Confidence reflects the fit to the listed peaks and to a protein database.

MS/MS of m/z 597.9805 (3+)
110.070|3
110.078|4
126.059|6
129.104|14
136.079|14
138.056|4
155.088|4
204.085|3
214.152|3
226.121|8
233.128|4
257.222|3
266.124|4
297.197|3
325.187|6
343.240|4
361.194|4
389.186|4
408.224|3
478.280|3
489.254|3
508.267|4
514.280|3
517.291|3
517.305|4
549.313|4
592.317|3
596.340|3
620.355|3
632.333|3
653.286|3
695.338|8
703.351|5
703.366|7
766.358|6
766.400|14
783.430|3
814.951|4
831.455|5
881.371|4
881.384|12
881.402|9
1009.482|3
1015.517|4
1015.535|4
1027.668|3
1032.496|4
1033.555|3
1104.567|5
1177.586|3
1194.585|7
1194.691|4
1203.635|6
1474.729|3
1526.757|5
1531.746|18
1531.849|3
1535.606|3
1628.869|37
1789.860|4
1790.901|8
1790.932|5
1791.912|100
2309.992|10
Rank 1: HQLVAAYKDAYERDL
Probability correct: 90%
Chemical formula: C80H122N22O25
Monoisotopic mass: 1790.8951 Da
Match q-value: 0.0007
Species: Homo sapiens
Assignments: imm. H at 110.070 | b2 at 266.124 | b3-18 at 361.194 | b4 at 478.280 | b5 at 549.313 | b6 at 620.355 | y5 at 695.338 | y6 at 766.358 | b7-17 at 766.400 | b7 at 783.430 | y7 at 881.402 | y8 at 1009.482 | y13 at 1526.757 | precursor at 1791.912

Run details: organism=Homo sapiens. No enzymatic digestion preceded the measurement of these peptides. The data come from TripleTOF 5600.